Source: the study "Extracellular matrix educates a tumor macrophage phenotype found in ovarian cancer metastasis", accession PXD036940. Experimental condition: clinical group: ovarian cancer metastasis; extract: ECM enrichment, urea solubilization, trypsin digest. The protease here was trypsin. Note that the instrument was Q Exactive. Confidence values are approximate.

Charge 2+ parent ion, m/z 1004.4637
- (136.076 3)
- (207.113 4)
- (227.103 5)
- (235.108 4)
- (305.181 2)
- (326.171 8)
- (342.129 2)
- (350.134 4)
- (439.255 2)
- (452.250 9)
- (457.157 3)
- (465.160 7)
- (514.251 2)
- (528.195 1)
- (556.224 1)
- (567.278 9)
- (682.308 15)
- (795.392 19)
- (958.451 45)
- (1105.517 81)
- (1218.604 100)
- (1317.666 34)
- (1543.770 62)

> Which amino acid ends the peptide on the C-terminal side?
The residue is lysine (K).

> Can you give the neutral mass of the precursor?
2006.913 Da; that is (m/z − 1.00728) times 2.

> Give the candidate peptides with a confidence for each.
YADDPEVLFYLDDFGTK [confident]

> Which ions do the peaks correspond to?
136.076,Imm-Y
207.113,a2
227.103,int(PE)
235.108,b2
305.181,y3
326.171,int(PEV)
342.129,int(DPE)
350.134,b3
439.255,int(PEVL)
452.250,y4
457.157,int(DDPE)
465.160,b4
567.278,y5
682.308,y6
795.392,y7
958.451,y8
1105.517,y9
1218.604,y10
1317.666,y11
1543.770,y13

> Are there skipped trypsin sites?
Zero.

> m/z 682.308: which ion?
Peak m/z 682.308 -> y6: the last 6 residues (DDFGTK), charge 1+.

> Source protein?
Collagen alpha-6(VI) chain (COL6A6, A6NMZ7), residues 853 to 869.